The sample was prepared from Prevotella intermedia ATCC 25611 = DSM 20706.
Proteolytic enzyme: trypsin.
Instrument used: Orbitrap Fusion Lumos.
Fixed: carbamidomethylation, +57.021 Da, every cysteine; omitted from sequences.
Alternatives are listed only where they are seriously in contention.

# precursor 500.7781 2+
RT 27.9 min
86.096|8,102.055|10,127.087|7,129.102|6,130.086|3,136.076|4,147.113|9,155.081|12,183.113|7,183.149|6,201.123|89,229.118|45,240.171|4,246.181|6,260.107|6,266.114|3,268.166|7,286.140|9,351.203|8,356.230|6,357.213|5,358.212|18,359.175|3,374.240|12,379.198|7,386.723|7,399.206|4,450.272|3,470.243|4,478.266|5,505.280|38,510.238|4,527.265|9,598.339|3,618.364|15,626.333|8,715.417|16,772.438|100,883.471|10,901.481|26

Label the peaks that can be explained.
147.113 y1
246.181 y2
374.240 y3
505.280 y4
618.364 y5
715.417 y6
358.212 y6^2
772.438 y7
386.723 y7^2
901.481 y8
229.118 b2
286.140 b3
129.102 y1-H2O
130.086 y1-NH3
356.230 y3-H2O
357.213 y3-NH3
883.471 y8-H2O
478.266 b5-H2O
201.123 a2
127.087 int(GP-CO)
155.081 int(GP)
260.107 int(MQ)
268.166 int(GPI)
359.175 int(MQV)
399.206 int(GPIM)
470.243 int(PIMQ)
86.096 imm L/I
102.055 imm E

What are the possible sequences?
VEGPIMQVK
How sure: 99%

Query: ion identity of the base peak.
m/z 772.438 corresponds to y7, i.e. the last 7 residues (GPIMQVK), charge 1+.

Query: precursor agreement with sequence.
By calculation the m/z is 500.7784, which means an error of -0.7 ppm.

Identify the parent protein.
Lipoprotein (CTI16_04910, A0AAJ3VA05), residues 394 to 402; it is shared, with other genes numbering 1.